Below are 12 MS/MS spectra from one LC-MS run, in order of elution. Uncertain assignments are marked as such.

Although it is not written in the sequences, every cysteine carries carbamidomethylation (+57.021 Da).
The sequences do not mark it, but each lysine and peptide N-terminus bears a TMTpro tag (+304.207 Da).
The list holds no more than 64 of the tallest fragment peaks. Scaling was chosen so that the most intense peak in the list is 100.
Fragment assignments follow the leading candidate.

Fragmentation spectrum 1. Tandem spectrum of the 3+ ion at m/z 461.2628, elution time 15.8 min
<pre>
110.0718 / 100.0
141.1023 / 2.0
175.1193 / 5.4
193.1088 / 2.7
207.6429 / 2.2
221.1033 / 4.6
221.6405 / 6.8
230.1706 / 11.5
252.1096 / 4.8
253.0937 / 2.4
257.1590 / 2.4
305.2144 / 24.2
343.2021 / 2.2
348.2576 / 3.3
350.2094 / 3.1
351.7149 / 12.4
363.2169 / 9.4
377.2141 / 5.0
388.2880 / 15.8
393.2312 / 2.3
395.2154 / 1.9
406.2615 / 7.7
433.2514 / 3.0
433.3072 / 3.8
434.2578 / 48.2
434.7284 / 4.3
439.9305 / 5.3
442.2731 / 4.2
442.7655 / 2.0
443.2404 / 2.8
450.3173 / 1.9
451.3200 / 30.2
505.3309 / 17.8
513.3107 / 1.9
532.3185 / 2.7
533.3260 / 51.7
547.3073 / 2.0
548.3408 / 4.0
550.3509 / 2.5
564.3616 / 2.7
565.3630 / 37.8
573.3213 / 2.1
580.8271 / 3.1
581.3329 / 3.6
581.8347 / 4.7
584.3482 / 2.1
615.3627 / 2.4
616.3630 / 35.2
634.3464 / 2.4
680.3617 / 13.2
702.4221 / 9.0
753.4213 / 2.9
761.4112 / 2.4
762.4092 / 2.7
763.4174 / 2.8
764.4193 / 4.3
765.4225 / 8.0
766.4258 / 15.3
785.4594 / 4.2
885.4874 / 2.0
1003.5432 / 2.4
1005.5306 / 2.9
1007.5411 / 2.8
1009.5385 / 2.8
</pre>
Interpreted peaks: no assignments
Top candidate: not identified

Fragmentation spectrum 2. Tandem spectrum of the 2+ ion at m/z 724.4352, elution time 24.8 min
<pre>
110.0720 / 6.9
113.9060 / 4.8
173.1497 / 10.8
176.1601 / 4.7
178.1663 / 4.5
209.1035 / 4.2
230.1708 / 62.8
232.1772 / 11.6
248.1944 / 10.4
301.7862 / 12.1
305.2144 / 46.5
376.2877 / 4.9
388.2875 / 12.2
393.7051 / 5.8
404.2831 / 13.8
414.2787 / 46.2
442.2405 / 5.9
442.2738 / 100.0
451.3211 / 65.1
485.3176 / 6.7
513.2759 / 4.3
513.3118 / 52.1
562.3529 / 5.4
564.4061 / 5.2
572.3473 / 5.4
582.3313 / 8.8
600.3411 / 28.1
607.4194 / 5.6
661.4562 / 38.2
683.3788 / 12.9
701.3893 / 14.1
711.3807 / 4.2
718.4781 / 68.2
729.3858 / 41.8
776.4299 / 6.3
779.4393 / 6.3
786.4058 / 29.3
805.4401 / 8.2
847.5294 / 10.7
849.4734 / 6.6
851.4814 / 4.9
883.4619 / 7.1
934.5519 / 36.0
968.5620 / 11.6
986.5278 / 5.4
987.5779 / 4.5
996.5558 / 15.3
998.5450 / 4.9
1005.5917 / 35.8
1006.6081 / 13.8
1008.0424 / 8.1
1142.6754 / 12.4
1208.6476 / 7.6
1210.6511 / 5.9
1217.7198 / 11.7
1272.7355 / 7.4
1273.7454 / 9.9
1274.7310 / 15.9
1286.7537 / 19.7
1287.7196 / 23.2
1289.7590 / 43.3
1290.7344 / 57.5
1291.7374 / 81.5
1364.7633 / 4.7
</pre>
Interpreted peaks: no assignments
Top candidate: not identified

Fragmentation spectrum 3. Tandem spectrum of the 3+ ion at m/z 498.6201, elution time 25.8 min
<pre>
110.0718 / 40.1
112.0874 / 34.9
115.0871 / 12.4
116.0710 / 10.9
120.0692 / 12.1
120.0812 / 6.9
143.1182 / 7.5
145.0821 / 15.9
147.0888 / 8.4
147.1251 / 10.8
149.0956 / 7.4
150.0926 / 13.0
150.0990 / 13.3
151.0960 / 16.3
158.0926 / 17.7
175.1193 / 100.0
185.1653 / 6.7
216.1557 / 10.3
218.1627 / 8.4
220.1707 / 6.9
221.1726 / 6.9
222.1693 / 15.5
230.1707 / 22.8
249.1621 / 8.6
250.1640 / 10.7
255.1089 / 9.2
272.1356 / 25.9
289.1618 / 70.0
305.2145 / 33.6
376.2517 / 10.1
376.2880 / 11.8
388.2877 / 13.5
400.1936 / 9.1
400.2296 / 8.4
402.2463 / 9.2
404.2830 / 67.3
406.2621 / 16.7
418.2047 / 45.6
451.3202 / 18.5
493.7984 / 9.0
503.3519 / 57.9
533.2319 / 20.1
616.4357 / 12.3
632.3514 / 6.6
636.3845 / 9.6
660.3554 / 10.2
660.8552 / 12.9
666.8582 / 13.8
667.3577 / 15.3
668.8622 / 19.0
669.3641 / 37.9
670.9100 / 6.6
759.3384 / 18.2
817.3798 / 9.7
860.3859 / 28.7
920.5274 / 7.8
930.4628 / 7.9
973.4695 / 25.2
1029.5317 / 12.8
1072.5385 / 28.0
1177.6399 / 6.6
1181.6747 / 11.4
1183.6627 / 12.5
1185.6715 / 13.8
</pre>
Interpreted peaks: no assignments
Top candidate: not identified

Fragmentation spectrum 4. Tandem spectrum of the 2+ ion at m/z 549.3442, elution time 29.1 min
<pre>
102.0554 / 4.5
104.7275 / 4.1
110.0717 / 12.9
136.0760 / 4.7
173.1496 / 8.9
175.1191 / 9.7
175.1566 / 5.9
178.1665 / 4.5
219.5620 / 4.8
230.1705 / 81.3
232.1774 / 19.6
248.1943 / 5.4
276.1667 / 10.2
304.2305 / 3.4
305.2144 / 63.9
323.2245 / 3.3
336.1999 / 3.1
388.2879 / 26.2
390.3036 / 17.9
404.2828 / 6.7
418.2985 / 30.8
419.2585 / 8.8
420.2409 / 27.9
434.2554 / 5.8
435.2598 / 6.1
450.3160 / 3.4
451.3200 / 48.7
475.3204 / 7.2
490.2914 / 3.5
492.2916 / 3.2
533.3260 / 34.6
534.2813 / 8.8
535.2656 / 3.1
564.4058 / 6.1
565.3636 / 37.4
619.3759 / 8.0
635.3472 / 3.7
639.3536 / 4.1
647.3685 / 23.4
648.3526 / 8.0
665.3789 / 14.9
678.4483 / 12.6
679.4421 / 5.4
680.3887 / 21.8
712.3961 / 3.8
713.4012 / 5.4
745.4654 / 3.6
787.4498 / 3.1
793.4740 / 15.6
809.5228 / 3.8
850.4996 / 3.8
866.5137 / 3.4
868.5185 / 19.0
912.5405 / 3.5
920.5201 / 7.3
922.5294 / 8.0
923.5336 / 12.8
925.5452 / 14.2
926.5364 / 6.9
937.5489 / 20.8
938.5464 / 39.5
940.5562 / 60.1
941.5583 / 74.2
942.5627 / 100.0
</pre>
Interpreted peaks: no assignments
Top candidate: not identified

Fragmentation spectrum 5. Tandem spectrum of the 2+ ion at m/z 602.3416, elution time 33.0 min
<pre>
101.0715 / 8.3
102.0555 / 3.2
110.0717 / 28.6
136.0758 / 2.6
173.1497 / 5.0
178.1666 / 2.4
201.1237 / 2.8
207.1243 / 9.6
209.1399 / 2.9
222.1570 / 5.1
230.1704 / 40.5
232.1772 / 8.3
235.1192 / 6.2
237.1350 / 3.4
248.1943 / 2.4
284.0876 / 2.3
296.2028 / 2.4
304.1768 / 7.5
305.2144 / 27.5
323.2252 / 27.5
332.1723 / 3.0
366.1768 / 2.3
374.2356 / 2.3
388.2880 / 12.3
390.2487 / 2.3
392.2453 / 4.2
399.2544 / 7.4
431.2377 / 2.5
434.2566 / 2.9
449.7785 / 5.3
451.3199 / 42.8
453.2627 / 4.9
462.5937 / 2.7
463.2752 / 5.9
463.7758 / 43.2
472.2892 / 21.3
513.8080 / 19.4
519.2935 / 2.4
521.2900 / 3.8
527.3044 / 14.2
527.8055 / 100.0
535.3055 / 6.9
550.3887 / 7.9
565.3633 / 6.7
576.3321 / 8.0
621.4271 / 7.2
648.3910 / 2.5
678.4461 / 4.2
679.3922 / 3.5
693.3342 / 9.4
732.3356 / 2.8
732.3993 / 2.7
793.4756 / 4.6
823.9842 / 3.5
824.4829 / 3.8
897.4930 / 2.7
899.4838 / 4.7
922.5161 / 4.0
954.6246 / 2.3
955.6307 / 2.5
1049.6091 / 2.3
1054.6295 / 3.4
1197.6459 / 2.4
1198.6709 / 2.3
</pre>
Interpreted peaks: no assignments
Top candidate: unidentified

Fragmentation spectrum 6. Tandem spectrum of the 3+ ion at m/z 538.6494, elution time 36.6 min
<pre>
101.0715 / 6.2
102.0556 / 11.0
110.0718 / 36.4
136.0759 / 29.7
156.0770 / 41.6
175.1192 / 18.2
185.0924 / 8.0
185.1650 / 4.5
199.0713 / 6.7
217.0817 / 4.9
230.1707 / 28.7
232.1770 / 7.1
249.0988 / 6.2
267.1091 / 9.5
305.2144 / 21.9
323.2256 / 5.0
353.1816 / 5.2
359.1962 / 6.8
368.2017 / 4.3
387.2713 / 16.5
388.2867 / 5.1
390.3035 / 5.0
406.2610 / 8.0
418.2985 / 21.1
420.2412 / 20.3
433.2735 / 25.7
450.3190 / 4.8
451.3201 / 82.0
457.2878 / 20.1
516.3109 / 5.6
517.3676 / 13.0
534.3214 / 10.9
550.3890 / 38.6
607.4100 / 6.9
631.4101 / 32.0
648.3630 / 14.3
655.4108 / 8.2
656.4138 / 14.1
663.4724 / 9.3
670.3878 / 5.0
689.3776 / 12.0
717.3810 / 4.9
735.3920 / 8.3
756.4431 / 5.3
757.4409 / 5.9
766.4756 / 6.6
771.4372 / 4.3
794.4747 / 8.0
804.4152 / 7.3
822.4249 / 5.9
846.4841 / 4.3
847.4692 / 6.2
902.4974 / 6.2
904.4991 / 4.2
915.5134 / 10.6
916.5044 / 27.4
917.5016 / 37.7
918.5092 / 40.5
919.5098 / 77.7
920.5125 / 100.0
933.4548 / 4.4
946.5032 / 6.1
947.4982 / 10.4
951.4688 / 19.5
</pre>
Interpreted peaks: 451.3201 y1; 550.3890 y2; 663.4724 y3; 433.2735 b1; 534.3214 b2; 648.3630 b3; 735.3920 b4; 822.4249 b5; 951.4688 b6; 516.3109 b2-H2O; 717.3810 b4-H2O; 804.4152 b5-H2O; 933.4548 b6-H2O; 101.0715 imm(Q); 102.0556 imm(E); 305.2144 cleaved tag
Top candidate: QTNSSELVK
Probability correct: 0.99
Could also be: nothing close
Formula: C57[13C]14H122N14[15N]4O23
Explained intensity: 26%

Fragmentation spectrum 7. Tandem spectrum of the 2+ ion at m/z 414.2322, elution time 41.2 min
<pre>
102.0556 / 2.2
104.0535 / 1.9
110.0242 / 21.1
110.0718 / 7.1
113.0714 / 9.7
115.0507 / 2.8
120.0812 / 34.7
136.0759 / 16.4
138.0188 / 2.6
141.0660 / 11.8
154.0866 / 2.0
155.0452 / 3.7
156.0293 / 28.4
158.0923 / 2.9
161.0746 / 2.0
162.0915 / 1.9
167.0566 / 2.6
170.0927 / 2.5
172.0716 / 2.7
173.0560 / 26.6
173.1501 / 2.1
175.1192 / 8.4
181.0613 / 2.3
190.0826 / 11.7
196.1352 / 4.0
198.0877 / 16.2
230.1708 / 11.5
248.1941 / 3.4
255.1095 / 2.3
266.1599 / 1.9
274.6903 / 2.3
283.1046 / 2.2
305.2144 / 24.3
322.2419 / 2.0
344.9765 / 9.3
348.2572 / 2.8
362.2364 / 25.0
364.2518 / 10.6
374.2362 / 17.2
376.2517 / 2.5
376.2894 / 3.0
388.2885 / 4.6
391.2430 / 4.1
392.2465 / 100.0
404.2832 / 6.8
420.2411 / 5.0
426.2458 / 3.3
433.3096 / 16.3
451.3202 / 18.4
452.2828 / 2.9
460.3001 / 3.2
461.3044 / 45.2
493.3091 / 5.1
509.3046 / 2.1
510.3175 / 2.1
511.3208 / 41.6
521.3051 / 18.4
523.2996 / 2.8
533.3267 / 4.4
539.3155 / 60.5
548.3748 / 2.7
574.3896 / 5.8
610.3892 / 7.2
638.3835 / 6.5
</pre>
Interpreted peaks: no assignments
Top candidate: unknown

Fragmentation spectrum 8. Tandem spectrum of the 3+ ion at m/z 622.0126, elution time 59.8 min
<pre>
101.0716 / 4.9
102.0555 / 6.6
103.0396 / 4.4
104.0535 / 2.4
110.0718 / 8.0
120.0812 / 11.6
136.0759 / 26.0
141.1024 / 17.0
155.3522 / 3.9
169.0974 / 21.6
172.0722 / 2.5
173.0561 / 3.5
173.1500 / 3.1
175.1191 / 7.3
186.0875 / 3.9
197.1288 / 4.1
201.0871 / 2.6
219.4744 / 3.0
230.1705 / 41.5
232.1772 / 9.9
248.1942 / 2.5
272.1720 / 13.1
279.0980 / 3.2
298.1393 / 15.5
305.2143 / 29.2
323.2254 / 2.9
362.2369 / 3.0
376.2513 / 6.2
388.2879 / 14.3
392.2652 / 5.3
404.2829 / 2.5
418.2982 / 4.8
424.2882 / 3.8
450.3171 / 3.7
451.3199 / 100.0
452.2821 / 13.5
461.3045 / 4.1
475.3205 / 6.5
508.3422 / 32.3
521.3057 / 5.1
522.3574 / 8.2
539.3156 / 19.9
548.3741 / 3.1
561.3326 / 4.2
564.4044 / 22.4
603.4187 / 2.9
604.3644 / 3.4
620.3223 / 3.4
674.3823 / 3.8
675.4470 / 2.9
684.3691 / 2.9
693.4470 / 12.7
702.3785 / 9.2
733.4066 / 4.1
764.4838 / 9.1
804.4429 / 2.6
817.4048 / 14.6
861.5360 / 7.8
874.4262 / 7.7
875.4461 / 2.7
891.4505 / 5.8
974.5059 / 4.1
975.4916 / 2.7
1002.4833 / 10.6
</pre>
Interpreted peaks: no assignments
Top candidate: unassigned

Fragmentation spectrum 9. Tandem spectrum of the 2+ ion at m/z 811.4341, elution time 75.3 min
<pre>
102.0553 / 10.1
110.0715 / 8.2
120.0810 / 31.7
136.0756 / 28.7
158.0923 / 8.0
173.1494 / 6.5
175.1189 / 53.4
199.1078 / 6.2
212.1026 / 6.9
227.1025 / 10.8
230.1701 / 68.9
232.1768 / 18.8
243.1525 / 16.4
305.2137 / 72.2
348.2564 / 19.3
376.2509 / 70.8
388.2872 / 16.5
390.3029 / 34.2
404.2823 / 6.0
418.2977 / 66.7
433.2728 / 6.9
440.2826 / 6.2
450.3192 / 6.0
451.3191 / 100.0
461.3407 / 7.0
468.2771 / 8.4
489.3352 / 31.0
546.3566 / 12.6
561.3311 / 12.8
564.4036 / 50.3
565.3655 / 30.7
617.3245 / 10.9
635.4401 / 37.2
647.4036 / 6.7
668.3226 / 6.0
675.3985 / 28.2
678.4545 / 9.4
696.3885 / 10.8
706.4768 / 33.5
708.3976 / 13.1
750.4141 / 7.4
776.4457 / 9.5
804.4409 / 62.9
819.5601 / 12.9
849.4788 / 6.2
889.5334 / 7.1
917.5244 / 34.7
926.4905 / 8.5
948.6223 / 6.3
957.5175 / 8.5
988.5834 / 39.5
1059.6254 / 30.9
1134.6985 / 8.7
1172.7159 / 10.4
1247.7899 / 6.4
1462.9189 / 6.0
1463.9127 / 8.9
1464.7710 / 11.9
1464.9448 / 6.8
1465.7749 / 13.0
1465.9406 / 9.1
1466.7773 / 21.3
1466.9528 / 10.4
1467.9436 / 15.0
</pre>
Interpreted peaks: 175.1189 y1; 468.2771 b1; 696.3885 b3; 158.0923 y1-NH3; 440.2826 a1; 102.0553 imm(E); 120.0810 imm(F); 136.0756 imm(Y); 305.2137 cleaved tag
Top candidate: YVEFNLVYDR
Probability correct: 0.40
Could also be: QIEELSLSNER (prob. 0.20)
The evidence is split between these peptides.
Probably co-isolated: ALGEEIAALK (2+), giving 451.3191 y1; 489.3352 b2; 546.3566 b3; 564.4036 y2; 635.4401 y3; 675.3985 b4; 706.4768 y4; 804.4409 b5; 819.5601 y5; 917.5244 b6

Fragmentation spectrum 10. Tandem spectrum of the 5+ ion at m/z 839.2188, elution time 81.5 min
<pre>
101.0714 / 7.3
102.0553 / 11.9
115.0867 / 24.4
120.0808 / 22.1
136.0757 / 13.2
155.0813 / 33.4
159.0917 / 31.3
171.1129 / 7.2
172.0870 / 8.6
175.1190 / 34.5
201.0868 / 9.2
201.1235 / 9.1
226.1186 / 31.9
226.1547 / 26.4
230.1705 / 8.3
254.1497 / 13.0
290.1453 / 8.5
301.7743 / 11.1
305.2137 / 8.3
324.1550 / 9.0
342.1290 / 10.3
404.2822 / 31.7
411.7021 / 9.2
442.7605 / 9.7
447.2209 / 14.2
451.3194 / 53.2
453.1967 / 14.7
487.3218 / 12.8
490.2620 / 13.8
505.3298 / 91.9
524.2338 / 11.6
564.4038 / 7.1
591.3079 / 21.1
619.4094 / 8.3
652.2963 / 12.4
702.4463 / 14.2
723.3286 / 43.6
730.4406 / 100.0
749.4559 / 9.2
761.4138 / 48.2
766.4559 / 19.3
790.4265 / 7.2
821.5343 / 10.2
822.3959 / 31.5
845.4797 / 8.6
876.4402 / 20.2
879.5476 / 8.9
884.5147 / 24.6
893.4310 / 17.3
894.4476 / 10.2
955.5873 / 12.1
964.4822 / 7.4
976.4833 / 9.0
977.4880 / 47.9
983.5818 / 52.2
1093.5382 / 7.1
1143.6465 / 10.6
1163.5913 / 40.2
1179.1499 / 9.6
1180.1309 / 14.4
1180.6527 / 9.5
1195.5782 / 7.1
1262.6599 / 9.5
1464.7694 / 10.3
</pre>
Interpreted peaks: no assignments
Top candidate: none found

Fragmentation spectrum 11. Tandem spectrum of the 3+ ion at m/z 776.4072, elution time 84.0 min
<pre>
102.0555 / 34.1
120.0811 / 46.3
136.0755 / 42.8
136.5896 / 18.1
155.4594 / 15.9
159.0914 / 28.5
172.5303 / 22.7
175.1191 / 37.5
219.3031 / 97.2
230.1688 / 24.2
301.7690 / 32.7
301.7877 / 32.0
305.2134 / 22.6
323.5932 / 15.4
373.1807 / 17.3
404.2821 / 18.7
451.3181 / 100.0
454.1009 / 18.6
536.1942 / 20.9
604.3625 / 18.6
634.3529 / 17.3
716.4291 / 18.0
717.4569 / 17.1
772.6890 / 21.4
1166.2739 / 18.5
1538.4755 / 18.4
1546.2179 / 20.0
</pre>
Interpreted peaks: no assignments
Top candidate: unassigned

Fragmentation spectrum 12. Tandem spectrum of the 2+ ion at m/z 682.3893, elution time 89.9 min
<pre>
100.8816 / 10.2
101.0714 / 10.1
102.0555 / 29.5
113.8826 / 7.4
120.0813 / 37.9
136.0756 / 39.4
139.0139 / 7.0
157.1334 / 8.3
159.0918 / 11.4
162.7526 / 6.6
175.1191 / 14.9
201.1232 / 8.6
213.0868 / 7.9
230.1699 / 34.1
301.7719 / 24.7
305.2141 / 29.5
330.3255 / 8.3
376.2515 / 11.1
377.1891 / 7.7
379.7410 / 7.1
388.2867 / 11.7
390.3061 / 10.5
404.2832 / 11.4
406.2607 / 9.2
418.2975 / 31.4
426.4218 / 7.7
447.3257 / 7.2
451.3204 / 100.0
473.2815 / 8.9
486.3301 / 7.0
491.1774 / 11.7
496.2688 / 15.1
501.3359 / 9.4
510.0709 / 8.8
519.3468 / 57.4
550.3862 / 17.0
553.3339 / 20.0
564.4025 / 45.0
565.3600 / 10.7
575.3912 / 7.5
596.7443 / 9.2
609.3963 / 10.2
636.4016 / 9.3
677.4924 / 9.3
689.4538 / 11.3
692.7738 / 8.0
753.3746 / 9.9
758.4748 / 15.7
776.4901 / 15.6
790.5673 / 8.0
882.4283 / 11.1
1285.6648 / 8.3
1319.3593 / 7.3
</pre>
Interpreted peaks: no assignments
Top candidate: unassigned

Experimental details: This one is from Arabidopsis thaliana. Recorded for this sample: material: seedlings; medium: MS solid medium. Protease for the digest: trypsin. How were the spectra acquired? On Q Exactive HF, using HCD.